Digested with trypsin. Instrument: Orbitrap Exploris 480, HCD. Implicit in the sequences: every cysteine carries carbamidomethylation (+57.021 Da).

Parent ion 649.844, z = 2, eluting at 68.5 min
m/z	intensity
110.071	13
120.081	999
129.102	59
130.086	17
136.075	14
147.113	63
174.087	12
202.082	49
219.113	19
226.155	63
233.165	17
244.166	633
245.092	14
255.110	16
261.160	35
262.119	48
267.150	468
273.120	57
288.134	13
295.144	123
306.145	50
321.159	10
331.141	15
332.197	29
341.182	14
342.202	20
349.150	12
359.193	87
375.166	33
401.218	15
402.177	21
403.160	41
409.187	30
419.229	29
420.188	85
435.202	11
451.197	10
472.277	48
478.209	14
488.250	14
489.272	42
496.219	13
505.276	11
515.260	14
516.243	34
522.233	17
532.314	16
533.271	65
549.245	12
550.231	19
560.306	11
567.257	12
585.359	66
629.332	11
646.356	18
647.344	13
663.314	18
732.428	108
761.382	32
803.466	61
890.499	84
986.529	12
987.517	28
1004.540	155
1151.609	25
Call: FFNSAFLIDPK
Conf.: 0.99
Formula: C64H91N13O16 | Calculated monoisotopic mass: 1297.6707 Da | Intensity explained: 89% | Bond coverage: 10 of 10 | Precursor neutral mass: 1297.673 Da
Explained peaks: 120.081 imm(F); 129.102 y1-H2O; 130.086 y1-NH3; 147.113 y1; 174.087 internal NS-CO; 202.082 internal NS; 219.113 internal AF; 226.155 y2-H2O; 233.165 internal FL-CO; 244.166 y2; 255.110 internal NSA-H2O; 261.160 internal FL; 262.119 internal FN; 267.150 a2; 273.120 internal NSA; 288.134 internal SAF-H2O; 295.144 b2; 306.145 internal SAF; 331.141 internal FNS-H2O; 332.197 internal AFL; 341.182 y3-H2O; 342.202 internal LID; 349.150 internal FNS; 359.193 y3; 409.187 b3; 419.229 internal SAFL; 420.188 internal FNSA; 472.277 y4; 478.209 b4-H2O; 489.272 internal FLID; 496.219 b4; 549.245 b5-H2O; 550.231 b5-NH3; 567.257 b5; 585.359 y5; 732.428 y6; 803.466 y7; 890.499 y8; 986.529 y9-H2O; 987.517 y9-NH3; 1004.540 y9; 1151.609 y10